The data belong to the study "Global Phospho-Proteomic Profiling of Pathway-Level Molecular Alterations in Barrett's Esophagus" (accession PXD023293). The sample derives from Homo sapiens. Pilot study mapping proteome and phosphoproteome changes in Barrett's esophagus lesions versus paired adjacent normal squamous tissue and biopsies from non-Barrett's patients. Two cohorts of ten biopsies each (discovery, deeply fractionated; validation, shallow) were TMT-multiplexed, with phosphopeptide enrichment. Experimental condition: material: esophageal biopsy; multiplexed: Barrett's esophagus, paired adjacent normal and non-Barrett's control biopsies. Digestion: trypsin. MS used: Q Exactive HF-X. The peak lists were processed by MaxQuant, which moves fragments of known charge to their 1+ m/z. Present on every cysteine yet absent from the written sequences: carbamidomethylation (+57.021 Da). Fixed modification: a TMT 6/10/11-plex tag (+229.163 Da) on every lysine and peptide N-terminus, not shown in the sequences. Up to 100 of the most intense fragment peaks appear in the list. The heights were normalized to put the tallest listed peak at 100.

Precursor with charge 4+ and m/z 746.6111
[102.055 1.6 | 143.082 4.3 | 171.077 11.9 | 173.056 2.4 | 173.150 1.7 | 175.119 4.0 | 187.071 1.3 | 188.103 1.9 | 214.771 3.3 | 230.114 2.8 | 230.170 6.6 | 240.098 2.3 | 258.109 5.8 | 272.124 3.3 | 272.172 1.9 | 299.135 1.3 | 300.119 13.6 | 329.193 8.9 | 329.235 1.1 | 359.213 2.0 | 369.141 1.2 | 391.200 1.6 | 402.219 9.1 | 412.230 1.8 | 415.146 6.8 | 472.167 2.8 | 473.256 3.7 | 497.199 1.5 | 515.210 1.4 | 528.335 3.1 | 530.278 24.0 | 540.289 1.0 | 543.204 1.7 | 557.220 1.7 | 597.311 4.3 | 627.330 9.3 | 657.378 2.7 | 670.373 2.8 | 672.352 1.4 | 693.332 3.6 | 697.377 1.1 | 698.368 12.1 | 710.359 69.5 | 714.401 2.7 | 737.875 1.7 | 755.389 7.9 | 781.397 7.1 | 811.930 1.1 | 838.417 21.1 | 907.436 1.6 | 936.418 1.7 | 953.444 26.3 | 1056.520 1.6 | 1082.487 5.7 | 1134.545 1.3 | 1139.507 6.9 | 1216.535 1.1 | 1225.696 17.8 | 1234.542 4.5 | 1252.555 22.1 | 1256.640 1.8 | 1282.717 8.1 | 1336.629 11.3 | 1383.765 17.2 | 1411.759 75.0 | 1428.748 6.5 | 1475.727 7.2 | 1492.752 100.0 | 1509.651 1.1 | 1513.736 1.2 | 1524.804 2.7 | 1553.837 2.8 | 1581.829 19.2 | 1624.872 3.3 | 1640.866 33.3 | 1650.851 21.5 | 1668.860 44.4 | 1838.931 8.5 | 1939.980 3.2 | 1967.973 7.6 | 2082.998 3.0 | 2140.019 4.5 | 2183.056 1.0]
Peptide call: GDAGPAGP(+15.99)KGEP(+15.99)GSP(+15.99)GENGAP(+15.99)GQM(+15.99)GPR (prob. 0.75)
Labelled peaks: immonium E (102.055), y(1) (175.119), cleaved tag (230.170), internal P(+15.99)GS-H2O (240.098), internal P(+15.99)GS (258.109), y(2) (272.172), internal P(+15.99)GQ (299.135), internal GEP(+15.99) (300.119), y(3) (329.193), b(2) (402.219), y(4)-CH4SO (412.230), b(3) (473.256), internal GP(+15.99)K (528.335), b(4) (530.278), y(5)-CH4SO (540.289), internal P(+15.99)GSP(+15.99)GE (557.220), y(6)-CH4SO (597.311), b(5) (627.330), internal P(+15.99)KGE (657.378), a(6) (670.373), b(11)-H2O++ (697.377), b(6) (698.368), y(7)-CH4SO (710.359), b(7) (755.389), y(8)-CH4SO (781.397), y(9)-CH4SO (838.417), b(9) (1225.696), b(10) (1282.717), a(11) (1383.765), b(11) (1411.759), b(12) (1524.804), a(13) (1553.837), b(13) (1581.829), a(14) (1640.866), b(14)-H2O (1650.851), b(14) (1668.860), b(16) (1838.931), a(17) (1939.980), b(17) (1967.973)